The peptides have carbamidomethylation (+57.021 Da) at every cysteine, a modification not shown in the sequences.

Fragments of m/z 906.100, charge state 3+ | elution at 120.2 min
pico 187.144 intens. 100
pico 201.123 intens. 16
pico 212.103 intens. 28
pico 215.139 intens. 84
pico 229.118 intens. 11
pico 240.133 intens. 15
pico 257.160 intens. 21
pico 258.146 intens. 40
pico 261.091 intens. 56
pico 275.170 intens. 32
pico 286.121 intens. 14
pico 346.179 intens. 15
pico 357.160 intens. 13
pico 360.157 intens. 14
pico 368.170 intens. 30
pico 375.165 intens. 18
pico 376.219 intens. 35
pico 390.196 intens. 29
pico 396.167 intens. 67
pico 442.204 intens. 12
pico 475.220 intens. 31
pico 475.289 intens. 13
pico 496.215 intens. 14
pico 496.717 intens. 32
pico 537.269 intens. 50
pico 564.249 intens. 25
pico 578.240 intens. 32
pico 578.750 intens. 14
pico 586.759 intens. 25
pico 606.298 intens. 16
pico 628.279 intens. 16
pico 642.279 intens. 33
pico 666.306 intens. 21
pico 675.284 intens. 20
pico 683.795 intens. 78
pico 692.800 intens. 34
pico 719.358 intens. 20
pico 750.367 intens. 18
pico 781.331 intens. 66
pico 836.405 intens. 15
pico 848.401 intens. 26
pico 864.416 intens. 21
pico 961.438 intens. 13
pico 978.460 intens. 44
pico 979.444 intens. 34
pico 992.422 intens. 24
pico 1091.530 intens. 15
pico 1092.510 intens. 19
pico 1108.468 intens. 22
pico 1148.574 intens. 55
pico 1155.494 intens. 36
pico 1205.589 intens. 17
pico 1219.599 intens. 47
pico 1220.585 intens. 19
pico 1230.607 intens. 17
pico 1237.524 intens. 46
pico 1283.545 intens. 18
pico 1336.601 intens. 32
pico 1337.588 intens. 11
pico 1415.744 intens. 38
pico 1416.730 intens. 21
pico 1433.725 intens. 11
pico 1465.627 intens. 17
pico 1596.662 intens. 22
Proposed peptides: {"PGMAATHDPNYQTLAGLNNNVFDQK": "very strong"}
Modified residues: none
Molecular formula: C117H178N34O39S
Theoretical neutral mass: 2715.2711 Da
Cleavages seen: 17 of 24
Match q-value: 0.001
Source protein: Dauer Up-Regulated (CELE_F27C1.3, P91282)
Location: 185-209
Organism: Caenorhabditis elegans
Neutral mass: 2715.278 Da
Residues the ladder does not order: P1-M3, A5-H7, P9-N10, N20-V21, Q24-K25
Ion assignments: 187.144 TL-28 internal; 212.103 PN internal; 215.139 TL internal; 257.160 y2-18; 258.146 y2-17; 275.170 y2; 286.121 b3; 357.160 b4; 375.165 PNY internal; 390.196 y3; 442.204 NNNV internal; 496.717 b10^2; 537.269 y4; 578.240 b11^2; 642.279 b12^2; 666.306 b7; 683.795 b13-18^2; 692.800 b13^2; 750.367 y6; 781.331 b8; 864.416 y7; 961.438 y8-17; 978.460 y8; 992.422 b10; 1091.530 y9; 1148.574 y10; 1155.494 b11; 1219.599 y11; 1283.545 b12; 1415.744 y13-18; 1416.730 y13-17; 1433.725 y13

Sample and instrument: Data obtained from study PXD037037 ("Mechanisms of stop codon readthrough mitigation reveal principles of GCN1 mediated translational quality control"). The study covers Caenorhabditis elegans and Homo sapiens. Proteins were subjected to digestion with trypsin. MS/MS on Q Exactive HF, fragmentation by HCD.